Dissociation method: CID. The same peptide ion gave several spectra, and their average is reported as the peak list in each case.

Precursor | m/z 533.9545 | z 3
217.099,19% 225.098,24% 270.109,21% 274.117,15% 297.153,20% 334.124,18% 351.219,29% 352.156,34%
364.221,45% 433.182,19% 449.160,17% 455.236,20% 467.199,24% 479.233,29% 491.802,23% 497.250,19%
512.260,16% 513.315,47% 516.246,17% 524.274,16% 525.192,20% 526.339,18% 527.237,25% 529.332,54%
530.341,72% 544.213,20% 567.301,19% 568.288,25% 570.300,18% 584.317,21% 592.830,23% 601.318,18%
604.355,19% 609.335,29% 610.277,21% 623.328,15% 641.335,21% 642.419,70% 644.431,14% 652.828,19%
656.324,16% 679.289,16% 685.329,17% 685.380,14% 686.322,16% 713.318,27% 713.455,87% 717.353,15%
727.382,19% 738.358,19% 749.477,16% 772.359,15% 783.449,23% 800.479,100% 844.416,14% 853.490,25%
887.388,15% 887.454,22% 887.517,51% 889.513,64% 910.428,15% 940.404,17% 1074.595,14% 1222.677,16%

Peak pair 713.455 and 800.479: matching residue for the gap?
The spacing of 87.024 matches serine (S), whose residue mass is 87.032.

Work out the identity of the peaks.
ion	m/z
int APQ	297.15
b5+	527.24
y4+	529.33
y10-NH3++	592.83
y10++	601.32
y11-NH3++	641.34
y5+	642.42
a6+	685.33
y12++	685.38
b6+	713.32
y6+	713.46
y7-NH3+	783.45
y7+	800.48
b8+	887.39
y8+	887.52
b9-H2O+	940.40

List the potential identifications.
TEAPQWSSAIQLLR
Confidence: 0.99

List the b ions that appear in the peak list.
b5, b6 and b8.

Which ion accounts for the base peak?
That peak, m/z 800.479, is y7+: the last 7 residues (SAIQLLR), charge 1+.

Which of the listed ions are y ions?
y4, y5, y6, y7, y8, y10 and y12.